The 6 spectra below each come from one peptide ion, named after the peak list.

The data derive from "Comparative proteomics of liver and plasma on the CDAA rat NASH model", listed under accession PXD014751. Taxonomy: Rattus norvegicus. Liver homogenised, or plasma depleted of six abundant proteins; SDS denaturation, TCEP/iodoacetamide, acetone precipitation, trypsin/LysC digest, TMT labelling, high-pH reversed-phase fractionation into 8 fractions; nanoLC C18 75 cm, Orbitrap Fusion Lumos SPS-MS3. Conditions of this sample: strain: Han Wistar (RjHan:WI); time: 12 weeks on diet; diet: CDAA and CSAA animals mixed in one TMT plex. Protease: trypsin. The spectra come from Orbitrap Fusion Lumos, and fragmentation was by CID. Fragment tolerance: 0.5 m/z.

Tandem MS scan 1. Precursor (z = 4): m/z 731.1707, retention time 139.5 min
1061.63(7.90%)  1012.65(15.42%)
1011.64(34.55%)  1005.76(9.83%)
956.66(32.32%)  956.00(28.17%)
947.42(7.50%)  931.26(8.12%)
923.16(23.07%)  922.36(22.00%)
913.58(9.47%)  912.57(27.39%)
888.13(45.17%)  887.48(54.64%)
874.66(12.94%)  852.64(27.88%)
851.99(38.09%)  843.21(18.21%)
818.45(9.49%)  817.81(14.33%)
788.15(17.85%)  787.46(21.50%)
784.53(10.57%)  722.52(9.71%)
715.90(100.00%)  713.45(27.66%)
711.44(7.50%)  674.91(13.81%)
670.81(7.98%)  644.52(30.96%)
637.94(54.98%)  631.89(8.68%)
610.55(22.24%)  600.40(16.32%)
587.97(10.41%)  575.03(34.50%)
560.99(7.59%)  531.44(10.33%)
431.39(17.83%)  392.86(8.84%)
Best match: [+229.1629]-EIGAIAQVHAENGDLIAEGAK[+229.1629]K[+229.1629] [very strong]
Modified residues: a TMT 6/10/11-plex tag on the N-terminus, a TMT 6/10/11-plex tag on K21 and a TMT 6/10/11-plex tag on K22
Elemental formula: C120[13C]12H220N31[15N]3O39
Calculated mass: 2920.6591 Da
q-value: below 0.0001
Interpreted peaks:
431.39,y4++
1061.63,y6
531.44,y6++
587.97,y7++
644.52,y8++
787.46,y11++
851.99,y12++
887.48,y13++
956.00,y14++
637.94,y14+++
1005.76,y15++
670.81,y15+++
600.40,b4
713.45,b5
784.53,b6
912.57,b7
1011.64,b8
575.03,b9++
610.55,b10++
674.91,b11++
874.66,b15++
931.26,b16++
817.81,b14++ or y20+++
913.58,b7 iso1
1012.65,b8 iso1

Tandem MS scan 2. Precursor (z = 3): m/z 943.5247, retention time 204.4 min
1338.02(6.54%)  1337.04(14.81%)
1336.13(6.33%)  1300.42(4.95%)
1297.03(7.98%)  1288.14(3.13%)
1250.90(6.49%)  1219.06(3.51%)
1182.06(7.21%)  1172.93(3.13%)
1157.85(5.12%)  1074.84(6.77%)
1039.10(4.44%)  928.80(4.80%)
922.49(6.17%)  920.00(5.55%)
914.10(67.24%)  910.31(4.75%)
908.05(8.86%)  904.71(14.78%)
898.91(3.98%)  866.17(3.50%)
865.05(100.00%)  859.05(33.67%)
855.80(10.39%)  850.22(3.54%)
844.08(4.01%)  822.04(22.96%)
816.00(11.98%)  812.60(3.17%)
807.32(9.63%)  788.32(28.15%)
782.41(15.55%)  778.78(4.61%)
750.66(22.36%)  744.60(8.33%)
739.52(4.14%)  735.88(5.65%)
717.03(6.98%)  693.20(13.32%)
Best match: [+229.1629]-VGEFSGANK[+229.1629]EK[+229.1629]LEATITEFA [strong]
Modified residues: a TMT 6/10/11-plex tag on the N-terminus, a TMT 6/10/11-plex tag on K9 and a TMT 6/10/11-plex tag on K11
Elemental formula: C119[13C]12H209N26[15N]3O39
Calculated mass: 2827.5576 Da
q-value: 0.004
Interpreted peaks:
1157.85,y17++
1250.90,y19++
739.52,b10++
1039.10,b13++
693.20,b13+++
1074.84,b14++
750.66,b15+++
822.04,b17+++
865.05,b18+++
914.10,b19+++
788.32,b6-H2O or b16+++

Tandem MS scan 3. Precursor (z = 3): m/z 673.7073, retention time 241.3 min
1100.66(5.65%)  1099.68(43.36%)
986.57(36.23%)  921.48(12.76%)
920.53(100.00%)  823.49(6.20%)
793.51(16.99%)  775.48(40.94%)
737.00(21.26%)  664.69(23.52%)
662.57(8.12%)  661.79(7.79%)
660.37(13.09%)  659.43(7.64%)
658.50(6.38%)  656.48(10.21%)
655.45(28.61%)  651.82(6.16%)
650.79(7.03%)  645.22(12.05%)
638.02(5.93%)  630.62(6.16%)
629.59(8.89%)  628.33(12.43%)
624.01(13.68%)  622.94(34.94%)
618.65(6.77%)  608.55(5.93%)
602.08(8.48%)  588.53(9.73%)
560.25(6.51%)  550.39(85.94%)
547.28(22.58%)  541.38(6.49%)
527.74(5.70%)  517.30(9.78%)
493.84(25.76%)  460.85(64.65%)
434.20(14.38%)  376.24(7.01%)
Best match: [+229.1629]-LGLDFPNLPYLIDGSR [very strong]
Modified residues: a TMT 6/10/11-plex tag on the N-terminus
Elemental formula: C91[13C]4H148N21[15N]O26
Calculated mass: 2018.1040 Da
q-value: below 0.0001
Interpreted peaks:
434.20,y4
547.28,y5
660.37,y6
823.49,y7
920.53,y8
460.85,y8++
517.30,y9++
622.94,y11++
628.33,b4
775.48,b5
986.57,b7
493.84,b7++
1099.68,b8
550.39,b8++
737.00,b11++
793.51,b12++
541.38,b8-H2O++
921.48,y8 iso1
1100.66,b8 iso1

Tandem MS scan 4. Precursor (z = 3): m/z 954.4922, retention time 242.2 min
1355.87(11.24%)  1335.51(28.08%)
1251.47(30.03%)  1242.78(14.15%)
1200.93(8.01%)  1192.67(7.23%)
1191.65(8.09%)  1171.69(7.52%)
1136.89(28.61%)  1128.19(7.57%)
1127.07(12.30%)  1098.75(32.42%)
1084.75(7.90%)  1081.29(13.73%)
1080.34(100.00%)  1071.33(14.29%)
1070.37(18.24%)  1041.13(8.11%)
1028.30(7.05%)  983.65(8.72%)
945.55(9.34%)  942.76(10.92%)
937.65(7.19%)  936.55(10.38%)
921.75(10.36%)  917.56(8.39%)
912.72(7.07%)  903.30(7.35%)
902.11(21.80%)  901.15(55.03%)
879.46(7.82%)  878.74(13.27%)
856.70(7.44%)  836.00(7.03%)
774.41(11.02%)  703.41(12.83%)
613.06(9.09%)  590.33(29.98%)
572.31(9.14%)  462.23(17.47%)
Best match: [+229.1629]-VLILDEATSALDAEC[+57.0215]EQALQTWR [very strong]
Modified residues: a TMT 6/10/11-plex tag on the N-terminus and carbamidomethylation on C15
Elemental formula: C121[13C]4H202N31[15N]O42S
Calculated mass: 2860.4480 Da
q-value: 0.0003
Interpreted peaks:
462.23,y3
590.33,y4
703.41,y5
774.41,y6
1191.65,y9
912.72,b6
983.65,b7
1084.75,b8
1171.69,b9
1242.78,b10
1355.87,b11
836.00,b14++
1080.34,b18++
1136.89,b19++
1200.93,b20++
1251.47,b21++
572.31,y4-H2O
1192.67,y9 iso1

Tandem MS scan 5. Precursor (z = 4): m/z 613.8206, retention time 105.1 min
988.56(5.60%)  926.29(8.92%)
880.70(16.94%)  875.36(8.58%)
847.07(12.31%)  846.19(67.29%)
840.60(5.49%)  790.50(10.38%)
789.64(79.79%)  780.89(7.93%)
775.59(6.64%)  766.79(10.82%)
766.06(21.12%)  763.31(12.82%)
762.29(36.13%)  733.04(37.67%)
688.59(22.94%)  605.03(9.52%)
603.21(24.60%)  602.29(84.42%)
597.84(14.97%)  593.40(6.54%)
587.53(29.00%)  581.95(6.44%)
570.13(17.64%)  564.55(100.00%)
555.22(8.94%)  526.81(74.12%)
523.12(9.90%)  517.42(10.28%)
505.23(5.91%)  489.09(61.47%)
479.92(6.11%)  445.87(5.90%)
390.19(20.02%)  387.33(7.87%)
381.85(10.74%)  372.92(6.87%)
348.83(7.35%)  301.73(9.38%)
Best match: [+229.1629]-K[+229.1629]ADRDQYELLC[+57.0215]PDNTR [very strong]
Modified residues: a TMT 6/10/11-plex tag on the N-terminus, a TMT 6/10/11-plex tag on K1 and carbamidomethylation on C11
Elemental formula: C98[13C]8H172N28[15N]2O34S
Calculated mass: 2451.2582 Da
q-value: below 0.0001
Interpreted peaks:
390.19,y3
505.23,y4
602.29,y5
301.73,y5++
762.29,y6
381.85,y6++
875.36,y7
988.56,y8
840.60,y13++
587.53,b1
387.33,b3++
523.12,b5++
733.04,b8++
489.09,b8+++
789.64,b9++
526.81,b9+++
846.19,b10++
564.55,b10+++
926.29,b11++
688.59,b13+++
603.21,y5 iso1
763.31,y6 iso1

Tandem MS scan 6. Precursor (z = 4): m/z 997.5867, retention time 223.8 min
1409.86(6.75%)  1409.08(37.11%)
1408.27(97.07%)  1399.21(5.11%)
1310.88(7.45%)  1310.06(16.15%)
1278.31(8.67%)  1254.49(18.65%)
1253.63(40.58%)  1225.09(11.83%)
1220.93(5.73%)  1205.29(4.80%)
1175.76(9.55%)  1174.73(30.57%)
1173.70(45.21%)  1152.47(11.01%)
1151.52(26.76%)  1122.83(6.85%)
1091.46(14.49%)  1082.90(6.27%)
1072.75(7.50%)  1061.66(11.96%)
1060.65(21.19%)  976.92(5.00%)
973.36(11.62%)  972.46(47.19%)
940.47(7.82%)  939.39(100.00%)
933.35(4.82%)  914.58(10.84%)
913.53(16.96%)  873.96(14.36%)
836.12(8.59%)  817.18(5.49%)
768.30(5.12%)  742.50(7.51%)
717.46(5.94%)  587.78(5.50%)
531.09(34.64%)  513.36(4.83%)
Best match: [+229.1629]-VALNDGNFIPVLGFGTTVPEK[+229.1629]VAK[+229.1629]DEVIK[+229.1629] [strong]
Modified residues: a TMT 6/10/11-plex tag on the N-terminus, a TMT 6/10/11-plex tag on K21, a TMT 6/10/11-plex tag on K24 and a TMT 6/10/11-plex tag on K29
Elemental formula: C173[13C]16H308N38[15N]4O50
Calculated mass: 3986.3268 Da
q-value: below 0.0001
Interpreted peaks:
717.46,y4
972.46,y11++
1122.83,y14++
1151.52,y15++
1225.09,y16++
817.18,y16+++
1253.63,y17++
836.12,y17+++
1310.06,y18++
873.96,y18+++
1408.27,y20++
939.39,y20+++
976.92,y21+++
1082.90,y24+++
513.36,b3
742.50,b5
913.53,b7
1060.65,b8
531.09,b8++
1173.70,b9
1091.46,b25+++
914.58,b7 iso1
1061.66,b8 iso1
1174.73,b9 iso1